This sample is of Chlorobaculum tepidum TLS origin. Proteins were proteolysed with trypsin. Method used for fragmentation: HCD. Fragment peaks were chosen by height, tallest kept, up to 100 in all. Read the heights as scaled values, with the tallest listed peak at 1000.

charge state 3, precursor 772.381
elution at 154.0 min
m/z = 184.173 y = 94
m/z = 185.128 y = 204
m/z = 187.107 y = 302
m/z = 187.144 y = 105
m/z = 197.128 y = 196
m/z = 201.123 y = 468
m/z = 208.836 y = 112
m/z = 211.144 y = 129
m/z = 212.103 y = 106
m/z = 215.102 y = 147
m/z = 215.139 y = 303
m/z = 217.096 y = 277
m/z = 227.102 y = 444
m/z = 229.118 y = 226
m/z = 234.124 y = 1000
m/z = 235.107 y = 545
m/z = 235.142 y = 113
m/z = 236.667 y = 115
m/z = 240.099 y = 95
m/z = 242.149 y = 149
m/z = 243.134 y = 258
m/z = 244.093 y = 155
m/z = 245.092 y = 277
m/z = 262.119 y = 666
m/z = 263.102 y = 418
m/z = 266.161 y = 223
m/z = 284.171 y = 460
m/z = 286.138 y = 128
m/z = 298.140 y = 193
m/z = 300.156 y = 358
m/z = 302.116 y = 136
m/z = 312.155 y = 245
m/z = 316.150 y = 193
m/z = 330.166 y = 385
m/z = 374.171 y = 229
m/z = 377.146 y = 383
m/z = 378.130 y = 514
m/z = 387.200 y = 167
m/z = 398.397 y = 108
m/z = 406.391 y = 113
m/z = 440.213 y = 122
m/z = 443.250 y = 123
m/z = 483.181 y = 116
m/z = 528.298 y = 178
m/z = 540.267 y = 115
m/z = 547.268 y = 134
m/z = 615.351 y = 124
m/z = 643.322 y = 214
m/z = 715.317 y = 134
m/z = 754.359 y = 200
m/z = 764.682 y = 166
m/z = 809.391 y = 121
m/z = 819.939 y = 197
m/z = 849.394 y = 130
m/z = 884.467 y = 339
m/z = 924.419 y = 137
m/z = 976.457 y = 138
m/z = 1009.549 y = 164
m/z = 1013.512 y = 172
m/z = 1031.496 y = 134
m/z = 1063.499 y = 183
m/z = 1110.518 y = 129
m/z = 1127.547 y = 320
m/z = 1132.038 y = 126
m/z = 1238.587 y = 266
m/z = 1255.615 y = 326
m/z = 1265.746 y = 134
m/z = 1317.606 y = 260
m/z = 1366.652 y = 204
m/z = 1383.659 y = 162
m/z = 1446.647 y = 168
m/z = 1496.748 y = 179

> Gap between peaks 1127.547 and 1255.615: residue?
Observed difference: 128.068. Matching residue: glutamine (Q). Residue mass: 128.059.

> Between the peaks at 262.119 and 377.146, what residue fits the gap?
Taking the difference yields 115.027, in agreement with aspartate (D), residue mass 115.027.

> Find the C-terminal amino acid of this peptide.
The residue is lysine (K).

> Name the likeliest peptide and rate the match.
NFDLSIELQQNELQDMIHK [high]

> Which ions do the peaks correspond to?
m/z 234.124: a2
m/z 245.092: b2-NH3
m/z 262.119: b2
m/z 266.161: y2-H2O
m/z 284.171: y2
m/z 298.140: internal DLS-H2O
m/z 312.155: internal SIE-H2O
m/z 316.150: internal DLS
m/z 330.166: internal SIE
m/z 377.146: b3
m/z 443.250: internal LSIE
m/z 528.298: y4
m/z 643.322: y5
m/z 754.359: y6-NH3
m/z 884.467: y7
m/z 1013.512: y8
m/z 1110.518: y9-NH3
m/z 1127.547: y9
m/z 1238.587: y10-NH3
m/z 1255.615: y10
m/z 1366.652: y11-NH3
m/z 1383.659: y11
m/z 1496.748: y12